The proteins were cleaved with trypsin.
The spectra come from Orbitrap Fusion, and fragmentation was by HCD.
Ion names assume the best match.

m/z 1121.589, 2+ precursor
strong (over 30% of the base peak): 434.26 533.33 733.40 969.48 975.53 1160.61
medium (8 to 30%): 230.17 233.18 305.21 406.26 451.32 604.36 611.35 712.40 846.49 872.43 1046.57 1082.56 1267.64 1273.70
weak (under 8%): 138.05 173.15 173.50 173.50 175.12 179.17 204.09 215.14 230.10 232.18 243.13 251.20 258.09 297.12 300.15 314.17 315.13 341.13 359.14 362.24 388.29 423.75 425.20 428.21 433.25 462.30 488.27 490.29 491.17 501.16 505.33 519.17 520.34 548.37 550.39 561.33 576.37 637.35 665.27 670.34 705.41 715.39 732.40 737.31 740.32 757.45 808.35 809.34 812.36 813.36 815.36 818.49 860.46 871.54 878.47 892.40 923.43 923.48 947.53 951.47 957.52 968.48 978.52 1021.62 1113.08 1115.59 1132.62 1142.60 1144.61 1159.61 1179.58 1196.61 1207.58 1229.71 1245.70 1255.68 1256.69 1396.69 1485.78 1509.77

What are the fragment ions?
m/z 215.14: EL-CO internal
m/z 230.10: PC[Carbamidomethyl]-CO internal
m/z 243.13: EL internal
m/z 258.09: PC[Carbamidomethyl] internal
m/z 297.12: EAN-H2O internal
m/z 300.15: VAE internal
m/z 305.21: intact tag
m/z 314.17: AEL internal
m/z 315.13: EAN internal
m/z 341.13: PC[Carbamidomethyl]T-H2O internal
m/z 359.14: PC[Carbamidomethyl]T internal
m/z 406.26: a1
m/z 428.21: LEAN internal
m/z 434.26: b1
m/z 451.32: y1
m/z 505.33: a2
m/z 519.17: PC[Carbamidomethyl]TC[Carbamidomethyl] internal
m/z 533.33: b2
m/z 576.37: a3
m/z 604.36: b3
m/z 611.35: y2
m/z 705.41: a4
m/z 712.40: y3
m/z 715.39: b4-H2O
m/z 733.40: b4
m/z 818.49: a5
m/z 846.49: b5
m/z 872.43: y4
m/z 947.53: a6
m/z 951.47: y5-H2O
m/z 957.52: b6-H2O
m/z 969.48: y5
m/z 975.53: b6
m/z 1046.57: b7
m/z 1082.56: y6
m/z 1113.08: prec-NH3²⁺
m/z 1132.62: a8
m/z 1142.60: b8-H2O
m/z 1160.61: b8
m/z 1179.58: y7-NH3
m/z 1196.61: y7
m/z 1245.70: a9
m/z 1255.68: b9-H2O
m/z 1256.69: b9-H2O 13C
m/z 1267.64: y8
m/z 1273.70: b9
m/z 1396.69: y9
m/z 1509.77: y10

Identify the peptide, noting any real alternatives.
[TMTpro]-EVAELEANLPC[Carbamidomethyl]TC[Carbamidomethyl]K[TMTpro]
Match confidence: firm
Other contenders: none

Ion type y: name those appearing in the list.
y1, y2, y3, y4, y5, y6, y7, y8, y9 and y10.

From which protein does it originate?
NEDD8-conjugating enzyme UBE2F (Ube2f, Q5U203), residues 40 to 53.